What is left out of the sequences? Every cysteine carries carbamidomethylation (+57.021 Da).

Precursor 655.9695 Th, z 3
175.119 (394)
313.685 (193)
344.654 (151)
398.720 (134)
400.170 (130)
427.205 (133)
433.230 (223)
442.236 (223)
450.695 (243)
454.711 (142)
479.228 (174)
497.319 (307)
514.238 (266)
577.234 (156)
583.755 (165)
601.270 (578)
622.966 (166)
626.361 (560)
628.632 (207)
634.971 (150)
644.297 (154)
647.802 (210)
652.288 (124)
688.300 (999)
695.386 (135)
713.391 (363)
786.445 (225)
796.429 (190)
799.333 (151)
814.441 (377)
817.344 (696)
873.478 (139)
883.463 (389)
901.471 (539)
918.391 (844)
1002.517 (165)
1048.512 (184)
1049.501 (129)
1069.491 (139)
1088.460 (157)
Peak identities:
175.119 → y1 +R
427.205 → y3 +HD
514.238 → y4 +S
601.270 → y5 +S
688.300 → y6 +S
344.654 → y6²⁺
817.344 → y7 +E
918.391 → y8 +T
497.319 → b4
626.361 → b5 +E
313.685 → b5²⁺
713.391 → b6 +S
814.441 → b7 +T
901.471 → b8 +S
1048.512 → b9 +M[Oxidation]
799.333 → y7-H2O
400.170 → y7-H2O²⁺
450.695 → y8-H2O²⁺
1088.460 → y10-CH4SO
695.386 → b6-H2O
796.429 → b7-H2O
398.720 → b7-H2O²⁺
883.463 → b8-H2O
442.236 → b8-H2O²⁺
786.445 → a7
873.478 → a8
Top candidate: RINIESTSM[Oxidation]TESSSHDR
Reliability: 99%
Calculated mass: 1964.8858 Da; Cleavages seen: 12 of 16; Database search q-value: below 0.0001; From protein: RNA-binding protein, putative (EHI_053170, C4M3D4); Protein positions: 74-90; Taxon: Entamoeba histolytica; Residues whose order the peaks leave open: R1-I4, H15-D16

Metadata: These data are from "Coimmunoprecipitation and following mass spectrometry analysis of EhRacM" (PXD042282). The sample derives from Entamoeba histolytica HM-1:IMSS. Sample details: strain: HM-1:IMSS; material: trophozoites; genotype: HA-EhRacM overexpression; treatment: DSP crosslinking; medium: BIS medium; extract: anti-HA co-immunoprecipitation eluate. The enzyme used for digestion was trypsin. For these measurements the instrument was Orbitrap Fusion Lumos.